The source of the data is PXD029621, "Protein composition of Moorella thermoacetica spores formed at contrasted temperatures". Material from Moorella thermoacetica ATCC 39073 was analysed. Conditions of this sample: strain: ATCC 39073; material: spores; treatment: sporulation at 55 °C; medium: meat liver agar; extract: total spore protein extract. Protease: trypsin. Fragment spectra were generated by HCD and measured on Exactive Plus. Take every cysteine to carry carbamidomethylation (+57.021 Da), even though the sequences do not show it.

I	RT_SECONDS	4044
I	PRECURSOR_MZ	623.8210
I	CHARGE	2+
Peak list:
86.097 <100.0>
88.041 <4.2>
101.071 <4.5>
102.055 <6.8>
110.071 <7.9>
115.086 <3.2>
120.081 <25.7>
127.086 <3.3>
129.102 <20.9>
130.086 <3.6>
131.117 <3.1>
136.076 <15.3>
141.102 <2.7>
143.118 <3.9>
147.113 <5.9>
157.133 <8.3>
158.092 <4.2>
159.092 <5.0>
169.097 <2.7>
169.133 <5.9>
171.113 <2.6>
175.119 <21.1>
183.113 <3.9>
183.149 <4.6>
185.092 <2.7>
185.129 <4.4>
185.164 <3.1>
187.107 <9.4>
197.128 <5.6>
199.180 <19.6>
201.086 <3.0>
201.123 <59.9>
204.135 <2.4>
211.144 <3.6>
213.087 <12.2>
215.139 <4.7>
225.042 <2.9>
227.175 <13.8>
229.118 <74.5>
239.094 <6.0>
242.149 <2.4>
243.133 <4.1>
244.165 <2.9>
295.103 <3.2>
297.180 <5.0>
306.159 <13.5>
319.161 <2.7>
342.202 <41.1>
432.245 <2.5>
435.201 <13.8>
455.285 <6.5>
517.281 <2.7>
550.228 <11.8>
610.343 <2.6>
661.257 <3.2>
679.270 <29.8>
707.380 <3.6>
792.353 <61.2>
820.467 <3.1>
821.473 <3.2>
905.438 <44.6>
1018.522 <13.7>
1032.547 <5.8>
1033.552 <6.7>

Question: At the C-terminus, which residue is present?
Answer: Arginine [R].

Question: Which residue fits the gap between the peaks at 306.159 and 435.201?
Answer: Delta = 129.042; match: glutamate (E) (residue mass 129.043).

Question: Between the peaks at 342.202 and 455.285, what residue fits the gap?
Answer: For a gap of 113.083, the match is leucine or isoleucine (L/I), with residue mass 113.084.

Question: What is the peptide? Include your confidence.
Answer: DLLLLEDEMR
Certainty: 99%

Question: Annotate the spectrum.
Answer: 175.119 [y1], 306.159 [y2], 435.201 [y3], 550.228 [y4], 679.270 [y5], 792.353 [y6], 905.438 [y7], 1018.522 [y8], 229.118 [b2], 342.202 [b3], 455.285 [b4], 158.092 [y1-17], 661.257 [y5-18], 88.041 [a1], 201.123 [a2], 199.180 [internal LL-28], 215.139 [internal LE-28], 227.175 [internal LL], 243.133 [internal LE], 86.097 [immonium L/I], 102.055 [immonium E]

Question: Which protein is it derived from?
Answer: Sulfide dehydrogenase (Flavoprotein) subunit SudB (Moth_1518, Q2RIB2), residues 137 to 146; the same sequence is also encoded elsewhere (other genes: 2).

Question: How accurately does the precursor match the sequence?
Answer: From the calculated m/z, 623.8210, an error of 0.0 ppm follows.

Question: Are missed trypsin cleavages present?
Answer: No site was missed.